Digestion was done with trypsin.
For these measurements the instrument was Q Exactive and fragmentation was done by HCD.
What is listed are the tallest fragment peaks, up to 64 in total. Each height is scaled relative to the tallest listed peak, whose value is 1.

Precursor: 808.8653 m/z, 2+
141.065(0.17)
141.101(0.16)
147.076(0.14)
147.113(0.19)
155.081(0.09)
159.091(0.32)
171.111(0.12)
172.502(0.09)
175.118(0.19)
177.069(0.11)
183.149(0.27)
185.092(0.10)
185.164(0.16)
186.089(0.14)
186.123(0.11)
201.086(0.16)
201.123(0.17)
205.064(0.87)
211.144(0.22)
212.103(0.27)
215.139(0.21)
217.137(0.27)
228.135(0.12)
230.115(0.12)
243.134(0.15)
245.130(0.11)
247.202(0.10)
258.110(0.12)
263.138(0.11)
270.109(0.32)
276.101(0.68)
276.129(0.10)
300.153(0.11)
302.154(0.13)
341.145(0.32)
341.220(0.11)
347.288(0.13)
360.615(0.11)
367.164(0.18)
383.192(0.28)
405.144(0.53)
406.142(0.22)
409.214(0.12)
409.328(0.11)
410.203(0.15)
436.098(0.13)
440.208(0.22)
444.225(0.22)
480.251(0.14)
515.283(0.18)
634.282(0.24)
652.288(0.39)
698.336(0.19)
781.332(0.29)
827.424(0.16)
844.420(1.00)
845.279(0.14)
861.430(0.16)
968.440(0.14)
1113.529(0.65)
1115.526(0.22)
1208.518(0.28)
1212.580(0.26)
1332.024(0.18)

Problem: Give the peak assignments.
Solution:
147.113  y1
634.282  y5
844.420  y7
1113.529  y10
1212.580  y11
205.064  b2
276.101  b3
405.144  b4
444.225  y3-H2O
141.065  b2-CH4SO
212.103  b3-CH4SO
341.145  b4-CH4SO
177.069  a2
258.110  internal-GAE
270.109  internal-PGD
300.153  internal-AEV
367.164  internal-PGDP
383.192  internal-EVPG
159.091  Imm-W

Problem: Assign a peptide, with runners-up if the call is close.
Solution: M(+15.99)GAEVPGDPLGDEWK
Estimated confidence: near certain, 99%

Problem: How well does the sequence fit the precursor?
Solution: The calculated m/z equals 808.8667; accordingly, the error equals -1.7 ppm.